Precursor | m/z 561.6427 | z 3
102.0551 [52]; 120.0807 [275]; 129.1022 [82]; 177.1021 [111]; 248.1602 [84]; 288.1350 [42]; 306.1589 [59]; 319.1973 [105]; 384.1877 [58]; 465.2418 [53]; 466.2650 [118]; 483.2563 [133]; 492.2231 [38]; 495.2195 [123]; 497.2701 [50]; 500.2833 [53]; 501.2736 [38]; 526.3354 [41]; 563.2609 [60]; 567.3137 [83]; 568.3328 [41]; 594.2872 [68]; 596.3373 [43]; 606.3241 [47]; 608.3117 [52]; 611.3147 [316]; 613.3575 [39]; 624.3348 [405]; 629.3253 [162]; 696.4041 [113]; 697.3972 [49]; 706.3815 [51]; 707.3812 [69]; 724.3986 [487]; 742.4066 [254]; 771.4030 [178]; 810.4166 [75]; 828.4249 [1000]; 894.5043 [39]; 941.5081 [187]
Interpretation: ESGKVQIIGFGTFATK, 99%
Mods: none
Calculated monoisotopic mass: 1681.9039 Da
Precursor mass error: +1.4 ppm
Matched intensity: 81%
Protein: Histone family protein DNA-binding protein (Amuc_1896, B2UNJ4)
Position in protein: 40-55
Protein's organism: Akkermansia muciniphila
Neutral mass: 1681.906 Da
Stretches of unproven order: E1-Q6, T15-K16
Interpreted peaks:
y2	248.16
y3	319.20
y4	466.27
y5	567.31
y6	624.33
y7	771.40
y8	828.42
y9	941.51
b6	629.33
b7	742.41
y1-H2O	129.10
y6-H2O	606.32
y8-H2O	810.42
y13-H2O++	696.40
b4-H2O	384.19
b5-H2O	483.26
b6-H2O	611.31
b6-H2O++	306.16
b7-H2O	724.40
b9-H2O	894.50
a1	102.06
imm F	120.08

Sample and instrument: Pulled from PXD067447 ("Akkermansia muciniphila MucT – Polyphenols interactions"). Organism of origin: Akkermansia muciniphila ATCC BAA-835. Conditions of this sample: strain: MucT (ATCC BAA-835); material: cells; medium: basal medium; treatment: vehicle control; time: 21 h. Enzyme used for proteolysis: trypsin. Run on Orbitrap Exploris 480, fragmented with HCD.